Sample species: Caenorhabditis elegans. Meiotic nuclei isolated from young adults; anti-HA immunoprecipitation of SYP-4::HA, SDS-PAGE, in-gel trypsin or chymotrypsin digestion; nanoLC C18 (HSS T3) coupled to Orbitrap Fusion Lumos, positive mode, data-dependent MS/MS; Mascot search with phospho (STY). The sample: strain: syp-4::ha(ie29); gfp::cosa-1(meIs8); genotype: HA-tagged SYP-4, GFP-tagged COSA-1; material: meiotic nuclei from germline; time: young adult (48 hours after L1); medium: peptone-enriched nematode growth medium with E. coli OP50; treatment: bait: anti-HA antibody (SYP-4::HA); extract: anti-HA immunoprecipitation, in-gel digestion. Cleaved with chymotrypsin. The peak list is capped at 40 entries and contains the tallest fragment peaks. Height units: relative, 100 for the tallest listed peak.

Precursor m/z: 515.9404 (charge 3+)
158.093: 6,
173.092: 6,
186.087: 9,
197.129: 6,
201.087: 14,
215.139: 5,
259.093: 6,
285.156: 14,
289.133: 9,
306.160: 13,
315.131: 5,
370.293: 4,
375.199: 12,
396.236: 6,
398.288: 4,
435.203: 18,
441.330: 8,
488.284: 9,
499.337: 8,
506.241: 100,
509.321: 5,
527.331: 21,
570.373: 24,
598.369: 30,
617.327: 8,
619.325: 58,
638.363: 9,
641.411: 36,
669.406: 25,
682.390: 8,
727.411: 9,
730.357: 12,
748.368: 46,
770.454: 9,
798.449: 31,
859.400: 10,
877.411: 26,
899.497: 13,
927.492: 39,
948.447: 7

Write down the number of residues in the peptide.
13 residues long.

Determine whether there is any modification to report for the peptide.
The answer is no.

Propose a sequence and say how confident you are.
1. RKIEAAEEIAERM (0.99)

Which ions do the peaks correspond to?
| m/z | ion |
|---|---|
| 306.160 | y2 |
| 435.203 | y3 |
| 506.241 | y4 |
| 619.325 | y5 |
| 748.368 | y6 |
| 877.411 | y7 |
| 948.447 | y8 |
| 398.288 | b3 |
| 527.331 | b4 |
| 598.369 | b5 |
| 669.406 | b6 |
| 798.449 | b7 |
| 927.492 | b8 |
| 289.133 | y2-NH3 |
| 730.357 | y6-H2O |
| 859.400 | y7-H2O |
| 509.321 | b4-H2O |
| 370.293 | a3 |
| 499.337 | a4 |
| 570.373 | a5 |
| 641.411 | a6 |
| 770.454 | a7 |
| 899.497 | a8 |
| 173.092 | EA-CO internal |
| 201.087 | EA internal |
| 259.093 | EE internal |

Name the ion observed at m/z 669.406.
The identity of the m/z 669.406 peak is b6: the first 6 residues (RKIEAA), charge 1+.